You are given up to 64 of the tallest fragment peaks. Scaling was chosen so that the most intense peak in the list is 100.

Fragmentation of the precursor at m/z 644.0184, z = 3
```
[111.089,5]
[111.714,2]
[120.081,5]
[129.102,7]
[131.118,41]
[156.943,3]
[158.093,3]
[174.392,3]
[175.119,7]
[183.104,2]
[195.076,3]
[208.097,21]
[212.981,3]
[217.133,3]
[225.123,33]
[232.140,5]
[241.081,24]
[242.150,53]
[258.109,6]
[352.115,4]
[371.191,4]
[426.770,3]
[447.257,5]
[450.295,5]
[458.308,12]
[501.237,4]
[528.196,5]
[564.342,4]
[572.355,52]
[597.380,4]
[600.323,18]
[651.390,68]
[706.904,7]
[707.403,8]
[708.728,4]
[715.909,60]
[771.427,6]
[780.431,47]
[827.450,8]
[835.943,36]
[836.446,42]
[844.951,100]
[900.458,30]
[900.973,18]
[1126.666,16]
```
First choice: QLEEEQ(deam)AVRPKYLLGR
Match probability: 85%
Other candidates: nothing close
Mods: deamidation on Q6 | Molecular formula: C85H140N24O27 | Precursor mass error: +0.7 ppm | Bond coverage: 7 of 15 | Species: Homo sapiens
Explained peaks:
158.093  y1-NH3+
175.119  y1+
225.123  b2-NH3+
232.140  y2+
242.150  b2+
371.191  b3+
447.257  internal-YLLG
458.308  y4+
651.390  y11++
706.904  y12-H2O++
707.403  y12-H2O++ isotope
715.909  y12++
771.427  y13-H2O++
780.431  y13++
835.943  y14-H2O++
836.446  y14-NH3++
844.951  y14++

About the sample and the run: Sample source (organism): Homo sapiens. Protease: trypsin. Fragmentation was done with HCD.